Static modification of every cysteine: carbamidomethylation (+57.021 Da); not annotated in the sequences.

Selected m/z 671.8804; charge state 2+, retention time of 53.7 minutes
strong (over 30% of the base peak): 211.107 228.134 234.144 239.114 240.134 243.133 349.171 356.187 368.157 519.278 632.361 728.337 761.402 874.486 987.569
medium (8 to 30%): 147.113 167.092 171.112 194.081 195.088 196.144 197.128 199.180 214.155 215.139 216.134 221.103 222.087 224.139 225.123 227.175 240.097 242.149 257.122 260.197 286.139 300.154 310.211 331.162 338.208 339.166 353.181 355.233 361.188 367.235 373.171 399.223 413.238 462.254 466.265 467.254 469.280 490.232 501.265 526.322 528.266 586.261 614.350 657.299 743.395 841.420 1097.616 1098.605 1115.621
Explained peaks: 147.113: y1, 234.144: y2, 349.171: y3, 462.254: y4, 519.278: y5, 632.361: y6, 761.402: y7, 874.486: y8, 987.569: y9, 1115.621: y10, 228.134: b2, 469.280: b4, 216.134: y2-H2O, 331.162: y3-H2O, 501.265: y5-H2O, 614.350: y6-H2O, 743.395: y7-H2O, 1097.616: y10-H2O, 1098.605: y10-NH3, 211.107: b2-NH3, 339.166: b3-NH3, 171.112: internal LG, 199.180: internal LI-CO, 214.155: internal QL-CO, 215.139: internal IE-CO, 225.123: internal IE-H2O, 227.175: internal LI, 242.149: internal QL, 243.133: internal IE, 257.122: internal QQ, 286.139: internal GLD, 300.154: internal ELG, 355.233: internal QLI, 373.171: internal GLDS, 399.223: internal LGLD, 413.238: internal IELG
Interpretation: VQQLIELGLDSK
Certainty: 0.99
Chemical formula: C59H103N15O20
Calculated monoisotopic mass: 1341.7504 Da
Error: -3.1 ppm
Intensity explained: 64%
Bond coverage: 10 of 11
Organism: Madurella mycetomatis
Stretches of unproven order: V1-Q2

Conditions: Sample: Madurella mycetomatis. Mycelia grown 7 days in iron-deplete medium, ground in liquid nitrogen, SDS lysis, FASP tryptic digest; 250 ng peptides on Dionex RSLCnano with Q Exactive, 2 h 13 min gradient, Top15 DDA; Proteome Discoverer search. Sample details: strain: MM55; material: mycelia; treatment: iron limitation; time: 7 days; medium: iron-deplete yeast nitrogen base with glucose and glutamine, pH 6.5; extract: SDS lysate, FASP tryptic digest. Digestion of the proteins employed trypsin. Instrument: Q Exactive (fragmentation by HCD).